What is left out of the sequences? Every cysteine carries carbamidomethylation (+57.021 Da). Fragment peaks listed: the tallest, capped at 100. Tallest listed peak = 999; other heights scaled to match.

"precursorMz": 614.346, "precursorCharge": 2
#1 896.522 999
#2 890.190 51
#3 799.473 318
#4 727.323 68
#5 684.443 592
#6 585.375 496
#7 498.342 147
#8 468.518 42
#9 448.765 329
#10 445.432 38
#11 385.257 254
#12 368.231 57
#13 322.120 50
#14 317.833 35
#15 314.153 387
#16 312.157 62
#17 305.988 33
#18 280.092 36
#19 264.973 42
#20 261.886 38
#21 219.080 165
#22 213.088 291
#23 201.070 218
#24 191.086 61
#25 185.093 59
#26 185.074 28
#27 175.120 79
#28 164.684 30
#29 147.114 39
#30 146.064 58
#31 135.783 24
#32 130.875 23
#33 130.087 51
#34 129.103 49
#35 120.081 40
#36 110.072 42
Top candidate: MSIPN(deam)VSLPLR
Confidence: 99%
Other possibilities: none
Modified residues: deamidation on N5; Molecular formula: C54H94N14O16S; Calculated mass: 1226.6693 Da; Matched intensity: 85%; Measured neutral mass: 1226.677 Da
Interpreted peaks: 175.120 is y1, 185.093 is internal PN(deam)-CO, 191.086 is a2, 201.070 is b2-H2O, 213.088 is internal PN(deam), 219.080 is b2, 312.157 is internal PN(deam)V, 314.153 is b3-H2O, 368.231 is y3-NH3, 385.257 is y3, 448.765 is y8++, 498.342 is y4, 585.375 is y5, 684.443 is y6, 799.473 is y7, 896.522 is y8

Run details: Organism: Homo sapiens. The fragments were produced by HCD.